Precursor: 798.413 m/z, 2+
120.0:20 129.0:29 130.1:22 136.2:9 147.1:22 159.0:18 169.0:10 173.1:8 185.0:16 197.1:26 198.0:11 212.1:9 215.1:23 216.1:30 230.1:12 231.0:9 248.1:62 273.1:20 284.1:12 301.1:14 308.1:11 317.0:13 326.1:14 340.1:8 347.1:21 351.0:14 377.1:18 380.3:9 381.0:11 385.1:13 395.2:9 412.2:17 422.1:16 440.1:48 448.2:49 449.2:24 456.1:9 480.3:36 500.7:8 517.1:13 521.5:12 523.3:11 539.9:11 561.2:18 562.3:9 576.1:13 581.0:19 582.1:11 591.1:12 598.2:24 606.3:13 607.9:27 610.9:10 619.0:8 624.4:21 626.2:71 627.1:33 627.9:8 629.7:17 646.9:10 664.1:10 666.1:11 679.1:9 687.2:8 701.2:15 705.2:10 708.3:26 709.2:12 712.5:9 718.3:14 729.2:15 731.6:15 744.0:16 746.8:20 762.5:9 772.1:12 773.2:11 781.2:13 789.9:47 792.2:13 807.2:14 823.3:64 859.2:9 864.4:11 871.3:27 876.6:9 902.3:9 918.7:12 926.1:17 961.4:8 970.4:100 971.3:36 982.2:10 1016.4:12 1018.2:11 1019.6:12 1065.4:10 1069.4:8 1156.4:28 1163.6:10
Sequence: [Gln->pyro-Glu]-QLTNWFDFLTVTK
Certainty: highly likely
Modified residues: cyclisation to pyroglutamate on the N-terminus; Formula: C77H110N16O21; Theoretical neutral mass: 1594.8031 Da; Intensity explained: 41%; Bond coverage: 10 of 12; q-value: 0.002; Protein: LD13895p (velo, Q9VRY4); Position in protein: 1649-1661
What each peak is:
F immonium 120.0
y1 147.1
W immonium 159.0
y2 248.1
b3-H2O 308.1
b3 326.1
y3 347.1
y7++ or a4 412.2
b4-H2O 422.1
b4 440.1
y4 448.2
y5 561.2
y5 isotope 562.3
a5 598.2
b5 626.2
b5 isotope 627.1
y6 708.3
y6 isotope 709.2
y7 823.3
b7-NH3 871.3
y8 970.4
y8 isotope 971.3
y9 1156.4

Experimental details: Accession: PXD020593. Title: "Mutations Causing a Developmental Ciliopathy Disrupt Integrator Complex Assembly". The study's record names Drosophila melanogaster and Homo sapiens. Sample conditions: strain: S2. Digestion protease: trypsin. The peptides were measured on Orbitrap Fusion. The fragment scans are low resolution (about ±0.5 m/z).